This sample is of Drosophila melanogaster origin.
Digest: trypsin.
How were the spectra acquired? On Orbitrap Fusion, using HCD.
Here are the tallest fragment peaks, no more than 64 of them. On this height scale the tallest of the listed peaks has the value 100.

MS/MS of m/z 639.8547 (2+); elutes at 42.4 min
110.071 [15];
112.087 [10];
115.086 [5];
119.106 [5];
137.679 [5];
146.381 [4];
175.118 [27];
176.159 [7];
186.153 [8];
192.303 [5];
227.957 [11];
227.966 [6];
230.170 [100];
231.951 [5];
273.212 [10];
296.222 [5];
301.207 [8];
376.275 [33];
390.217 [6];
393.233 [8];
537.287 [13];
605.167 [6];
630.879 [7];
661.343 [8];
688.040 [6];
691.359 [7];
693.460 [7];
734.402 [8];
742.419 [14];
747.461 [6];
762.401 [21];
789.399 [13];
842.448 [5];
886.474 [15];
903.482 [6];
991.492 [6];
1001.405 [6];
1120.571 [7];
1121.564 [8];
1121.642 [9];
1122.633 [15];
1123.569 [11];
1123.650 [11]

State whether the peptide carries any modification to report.
Yes. Modification list: a TMT 6/10/11-plex tag on the N-terminus.

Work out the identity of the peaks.
y1 +R = 175.118, y7 = 742.419, y9 +GS = 886.474, b1 +(tmt)-Y = 393.233, b3 +GS = 537.287, b5 +PG = 691.359, b6 +A = 762.401, b8 +QT = 991.492, a6 = 734.402, immonium R-NH3 = 112.087, whole tag = 230.170

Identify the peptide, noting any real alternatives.
(tmt)-YGSPGAQTLR
Confidence: 99%